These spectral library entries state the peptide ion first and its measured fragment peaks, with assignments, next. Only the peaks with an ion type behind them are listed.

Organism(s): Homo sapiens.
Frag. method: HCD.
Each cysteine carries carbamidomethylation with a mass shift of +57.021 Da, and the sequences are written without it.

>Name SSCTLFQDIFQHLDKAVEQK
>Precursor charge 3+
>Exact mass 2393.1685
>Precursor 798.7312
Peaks
(110.071, 2223) "imm H"
(120.081, 5420) "imm F"
(129.102, 3518) "y(1)-H2O"
(133.043, 10000) "imm C(cam)"
(147.076, 4565) "a(2)"
(147.112, 1355) "y(1)"
(175.071, 4663) "b(2)"
(234.089, 1316) "int. CT-CO"
(244.073, 1138) "int. CT-H2O"
(244.092, 1675) "int. QD"
(257.160, 1217) "y(2)-H2O"
(258.143, 2805) "y(2)-NH3"
(262.085, 2260) "int. CT"
(275.171, 2969) "y(2)"
(276.133, 1475) "int. FQ"
(317.090, 3132) "b(3)-H2O"
(335.101, 1106) "b(3)"
(386.203, 2708) "y(3)-H2O"
(391.162, 1945) "int. FQD"
(404.213, 2260) "y(3)"
(418.138, 2196) "b(4)-H2O"
(436.148, 1300) "b(4)"
(503.280, 1136) "y(4)"
(504.242, 1209) "int. LFQD"
(531.222, 1331) "b(5)-H2O"
(574.316, 1748) "y(5)"
(671.860, 1614) "y(11)^2"
(702.416, 2190) "y(6)"
(728.398, 1781) "y(12)^2"
(785.912, 3193) "y(13)^2"
(817.436, 1355) "y(7)"
(840.935, 1237) "y(14)-H2O^2"
(841.430, 3162) "y(14)-NH3^2"
(849.934, 2539) "y(14)^2"
(923.475, 8955) "y(15)^2"
(930.517, 1273) "y(8)"
(980.015, 3188) "y(16)^2"
(1067.585, 2252) "y(9)"
(1342.707, 1432) "y(11)"
ID confidence: 99%

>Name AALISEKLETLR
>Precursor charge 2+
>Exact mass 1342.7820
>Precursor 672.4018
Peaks
(115.087, 209) "a(2)"
(143.082, 599) "b(2)"
(173.129, 261) "int. IS-CO"
(175.120, 2065) "y(1)"
(197.130, 265) "int. TL-H2O"
(199.180, 1112) "int. LI-CO"
(201.125, 375) "int. IS"
(215.140, 288) "int. TL"
(227.178, 426) "int. LI"
(256.167, 5929) "b(3)"
(288.205, 632) "y(2)"
(380.244, 309) "y(6)^2"
(389.252, 1524) "y(3)"
(488.278, 508) "y(8)^2"
(518.297, 1743) "y(4)"
(544.824, 1997) "y(9)^2"
(601.365, 1130) "y(10)^2"
(631.378, 2373) "y(5)"
(759.472, 4293) "y(6)"
(888.519, 2535) "y(7)"
(958.531, 528) "y(8)-NH3"
(975.551, 10000) "y(8)"
(1088.629, 3124) "y(9)"
(1201.724, 572) "y(10)"
ID confidence: 99%

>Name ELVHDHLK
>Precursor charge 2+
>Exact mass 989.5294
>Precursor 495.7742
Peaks
(110.072, 4197) "imm H"
(129.103, 6963) "y(1)-H2O"
(130.087, 4202) "y(1)-NH3"
(147.113, 4978) "y(1)"
(215.140, 10000) "a(2)"
(223.156, 1479) "int. HL-CO"
(225.124, 2629) "b(2)-H2O"
(237.135, 998) "int. VH"
(242.188, 923) "y(2)-H2O"
(243.135, 3608) "b(2)"
(251.152, 4509) "int. HL"
(253.094, 5845) "int. HD"
(260.198, 2844) "y(2)"
(316.170, 423) "y(5)-H2O^2"
(325.174, 409) "y(5)^2"
(352.163, 1039) "int. VHD"
(366.180, 2251) "b(6)^2"
(379.247, 550) "y(3)-H2O"
(390.154, 1147) "int. HDH"
(397.258, 5415) "y(3)"
(461.254, 2173) "b(4)-H2O"
(479.264, 421) "b(4)"
(486.771, 522) "prec-H2O^2"
(489.223, 1097) "int. VHDH"
(503.239, 2834) "int. HDHL"
(512.286, 3198) "y(4)"
(576.282, 5820) "b(5)-H2O"
(631.336, 1476) "y(5)-H2O"
(649.345, 4932) "y(5)"
(703.353, 395) "a(6)"
(713.339, 5337) "b(6)-H2O"
(731.353, 1235) "b(6)"
(748.414, 2610) "y(6)"
(826.427, 1013) "b(7)-H2O"
(844.434, 1247) "b(7)"
ID confidence: 99%

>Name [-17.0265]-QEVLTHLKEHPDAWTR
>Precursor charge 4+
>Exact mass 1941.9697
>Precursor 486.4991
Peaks
(158.092, 1018) "y(1)-NH3"
(175.119, 2567) "y(1)"
(187.144, 1126) "int. LT-CO"
(197.129, 762) "int. LT-H2O"
(211.119, 746) "int. TH-CO"
(213.087, 3978) "a(2)"
(215.139, 752) "int. LT"
(221.104, 744) "int. TH-H2O"
(223.155, 1255) "int. HL-CO"
(239.114, 3360) "int. TH"
(241.082, 3112) "b(2)"
(251.150, 1123) "int. HL"
(259.140, 772) "y(2)-NH3"
(267.109, 1217) "int. EH"
(276.167, 1068) "y(2)"
(340.150, 1203) "b(3)"
(352.198, 1996) "int. LTH"
(373.185, 10000) "y(6)^2"
(395.203, 1608) "int. KEH"
(441.714, 2353) "y(7)^2"
(462.246, 1704) "y(3)"
(463.905, 5174) "y(11)^3"
(480.295, 986) "int. THLK"
(497.588, 5306) "y(12)^3"
(508.287, 2313) "int. HLKE"
(533.282, 6625) "y(4)"
(535.282, 3381) "y(13)^3"
(568.307, 996) "y(14)^3"
(570.283, 2669) "y(9)^2"
(626.824, 5815) "y(10)^2"
(648.309, 5734) "y(5)"
(695.355, 2560) "y(11)^2"
(745.362, 9538) "y(6)"
(745.878, 1833) "y(12)^2"
(882.422, 1659) "y(7)"
ID confidence: 99%

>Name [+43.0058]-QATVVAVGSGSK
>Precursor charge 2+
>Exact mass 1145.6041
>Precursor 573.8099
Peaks
(84.045, 2432) "imm Q-NH3"
(84.081, 711) "imm K-NH3"
(101.071, 2649) "imm Q"
(129.102, 1891) "y(1)-H2O"
(130.087, 659) "y(1)-NH3"
(143.117, 467) "int. VA-CO"
(144.077, 3782) "a(1)"
(147.113, 2171) "y(1)"
(171.113, 403) "int. VA"
(172.072, 10000) "b(1)"
(173.128, 427) "int. TV-CO"
(201.125, 553) "int. TV"
(226.082, 385) "b(2)-NH3"
(243.109, 3514) "b(2)"
(291.166, 379) "y(3)"
(326.146, 4540) "b(3)-H2O"
(344.157, 1423) "b(3)"
(378.197, 762) "y(4)"
(425.213, 4124) "b(4)-H2O"
(435.220, 3508) "y(5)"
(443.224, 629) "b(4)"
(534.291, 3539) "y(6)"
(542.294, 420) "b(5)"
(605.324, 3985) "y(7)"
(704.395, 5416) "y(8)"
(803.463, 1897) "y(9)"
(904.509, 503) "y(10)"
(975.542, 1736) "y(11)"
ID confidence: 99%